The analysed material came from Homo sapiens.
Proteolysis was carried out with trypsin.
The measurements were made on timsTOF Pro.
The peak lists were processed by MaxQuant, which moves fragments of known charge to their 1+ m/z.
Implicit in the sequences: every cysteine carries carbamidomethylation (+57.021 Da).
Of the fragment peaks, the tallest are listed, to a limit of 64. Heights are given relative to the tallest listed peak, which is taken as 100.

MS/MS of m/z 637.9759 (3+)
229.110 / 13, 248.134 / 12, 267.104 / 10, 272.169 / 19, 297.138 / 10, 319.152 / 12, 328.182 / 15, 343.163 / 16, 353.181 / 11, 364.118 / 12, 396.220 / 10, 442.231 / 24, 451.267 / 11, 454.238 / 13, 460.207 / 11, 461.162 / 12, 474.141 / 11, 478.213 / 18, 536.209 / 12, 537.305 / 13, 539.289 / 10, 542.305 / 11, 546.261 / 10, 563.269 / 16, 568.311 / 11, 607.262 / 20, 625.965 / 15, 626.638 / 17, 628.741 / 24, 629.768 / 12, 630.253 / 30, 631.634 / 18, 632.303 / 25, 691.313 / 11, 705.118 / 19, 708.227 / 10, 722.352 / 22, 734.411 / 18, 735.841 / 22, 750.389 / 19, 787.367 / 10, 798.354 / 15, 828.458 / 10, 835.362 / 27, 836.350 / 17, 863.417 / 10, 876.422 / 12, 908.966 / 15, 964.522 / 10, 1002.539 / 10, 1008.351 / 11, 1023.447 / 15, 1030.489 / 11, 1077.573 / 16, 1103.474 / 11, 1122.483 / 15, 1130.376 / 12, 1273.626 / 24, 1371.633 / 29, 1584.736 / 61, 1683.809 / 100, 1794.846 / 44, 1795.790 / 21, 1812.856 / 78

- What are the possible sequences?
  VEVNVIHTANPMEHANH
Probability correct: 99%

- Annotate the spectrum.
  b3: 328.182
internal-EVN: 343.163
b7++: 396.220
b4: 442.231
internal-VIHT: 451.267
y4-H2O: 460.207
y4: 478.213
b10++: 539.289
y5: 607.262
y11++: 629.768
p-NH3+++: 632.303
y13++: 735.841
y7: 835.362
b10: 1077.573
y10-H2O: 1103.474
y12: 1371.633
y14: 1584.736
y15: 1683.809
y16-H2O: 1794.846
y16-NH3: 1795.790
y16: 1812.856

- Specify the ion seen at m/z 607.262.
  The peak at m/z 607.262 comes from y5, that is, the last 5 residues (EHANH), charge 1+.

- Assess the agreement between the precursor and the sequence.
  A theoretical m/z of 637.9759 puts the error at +0.1 ppm.